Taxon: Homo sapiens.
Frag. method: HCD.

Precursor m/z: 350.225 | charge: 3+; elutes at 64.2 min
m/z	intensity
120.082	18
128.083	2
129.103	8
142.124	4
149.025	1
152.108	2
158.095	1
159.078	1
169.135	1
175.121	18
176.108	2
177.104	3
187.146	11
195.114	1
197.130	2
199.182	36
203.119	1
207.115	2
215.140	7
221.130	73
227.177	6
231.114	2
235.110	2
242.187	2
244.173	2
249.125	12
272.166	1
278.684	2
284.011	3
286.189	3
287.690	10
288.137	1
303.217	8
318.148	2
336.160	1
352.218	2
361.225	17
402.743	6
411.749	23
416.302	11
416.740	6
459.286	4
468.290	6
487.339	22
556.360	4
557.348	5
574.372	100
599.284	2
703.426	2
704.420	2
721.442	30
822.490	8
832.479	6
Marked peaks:
imm(F): 120.082
y(1)-NH3: 158.095
int(SA): 159.078
y(1): 175.121
int(LT-CO): 187.146
int(LT-H2O): 197.130
a(2): 199.182
int(FS-CO): 207.115
int(LT): 215.140
int(TF-CO): 221.130
b(2): 227.177
int(TF-H2O): 231.114
int(FS): 235.110
int(LK): 242.187
y(4)(2+): 244.173
int(TF): 249.125
y(5)-H2O(2+): 278.684
y(2)-NH3: 286.189
y(5)(2+): 287.690
y(2): 303.217
int(TFS-H2O): 318.148
int(TFS): 336.160
y(6)-H2O(2+): 352.218
y(6)(2+): 361.225
y(7)-H2O(2+): 402.743
y(7)(2+): 411.749
y(3): 416.302
y(8)-H2O(2+): 459.286
y(8)(2+): 468.290
y(4): 487.339
y(5)-H2O: 556.360
y(5)-NH3: 557.348
y(5): 574.372
y(6)-H2O: 703.426
y(6)-NH3: 704.420
y(6): 721.442
y(7): 822.490
Shortlist: {"LLTFSALKR": "confident"}
PTMs: none
Chemical formula: C49H85N13O12
Protein match: Disintegrin and metalloproteinase domain-containing protein 17 (ADAM17, P78536)
Protein positions: 69-77
Measured neutral mass: 1047.653 Da